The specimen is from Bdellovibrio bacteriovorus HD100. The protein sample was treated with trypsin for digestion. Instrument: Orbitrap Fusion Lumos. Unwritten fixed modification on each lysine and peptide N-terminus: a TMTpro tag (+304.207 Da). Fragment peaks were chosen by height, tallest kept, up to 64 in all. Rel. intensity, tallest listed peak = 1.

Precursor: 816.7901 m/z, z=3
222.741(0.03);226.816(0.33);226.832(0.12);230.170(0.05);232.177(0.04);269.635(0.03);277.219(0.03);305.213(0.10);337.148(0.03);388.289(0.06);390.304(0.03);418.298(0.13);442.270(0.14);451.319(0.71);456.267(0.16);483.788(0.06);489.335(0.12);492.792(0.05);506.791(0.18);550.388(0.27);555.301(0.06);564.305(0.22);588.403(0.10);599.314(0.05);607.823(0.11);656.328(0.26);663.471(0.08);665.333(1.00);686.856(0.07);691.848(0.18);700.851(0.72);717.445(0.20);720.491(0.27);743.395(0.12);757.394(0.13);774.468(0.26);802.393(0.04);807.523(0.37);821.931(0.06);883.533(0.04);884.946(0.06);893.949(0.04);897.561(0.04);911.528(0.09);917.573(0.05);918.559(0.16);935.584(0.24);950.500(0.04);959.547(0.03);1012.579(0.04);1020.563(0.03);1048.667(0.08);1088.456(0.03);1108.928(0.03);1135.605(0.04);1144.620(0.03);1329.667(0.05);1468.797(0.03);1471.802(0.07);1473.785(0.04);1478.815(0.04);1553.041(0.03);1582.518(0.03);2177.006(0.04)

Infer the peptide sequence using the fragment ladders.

The precursor at m/z 816.7901 with charge 3+ has a neutral mass of 2447.348 Da.

y ladder, read from the C-terminal end, beginning with water plus a proton (19.018):
y1 451.319: +432.301 = K(+304.21)
y2 550.388: +99.069 = V
y3 663.471: +113.083 = L/I
y4 720.491: +57.020 = G
y5 807.523: +87.032 = S
y6 935.584: +128.061 = Q
y7 1048.667: +113.083 = L/I
Last y ion to MH+: 1399.69 = a gap, not read here

b-ion series, N-terminus onward, starting at 1.007 (a proton):
b1 418.298: +417.291 = L/I with the terminal +304.21
b2 489.335: +71.037 = A
b3 588.403: +99.068 = V
b4 717.445: +129.042 = E
b5 774.468: +57.023 = G
b6 911.528: +137.060 = H
b7 1012.579: +101.051 = T
b ion 1329.667: +317.088 = a gap, not read here

b 1329.667 plus y 1048.667 differs from the neutral mass plus two protons by 71.03 = A

From these steps alone: LAVEGHT[317.088 Da]ALQSGLVK. Read L as L or I.

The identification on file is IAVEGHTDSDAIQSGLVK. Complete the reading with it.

DSD accounts for the 317.088 gap (calc. 317.086).
The peptide's calculated mass is 2447.352 Da.

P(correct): 99%
Peak annotations: b10 2+ = 665.333, b11 2+ = 700.851, y1 = 451.319, y5 = 807.523, y2 = 550.388, y4 = 720.491, b10-H2O 2+ = 656.328, b5 = 774.468, y6 = 935.584, b8 2+ = 564.305, b4 = 717.445, b7 2+ = 506.791, b11-H2O 2+ = 691.848, y6-NH3 = 918.559, b6 2+ = 456.267, b12 2+ = 757.394, b1 = 418.298, b2 = 489.335, b9 2+ = 607.823, b3 = 588.403, intact tag = 305.213, b6 = 911.528, y7 = 1048.667, y3 = 663.471, b8-H2O 2+ = 555.301, y6-H2O = 917.573, b10 = 1329.667, a6 = 883.533, b7 = 1012.579, a1 = 390.304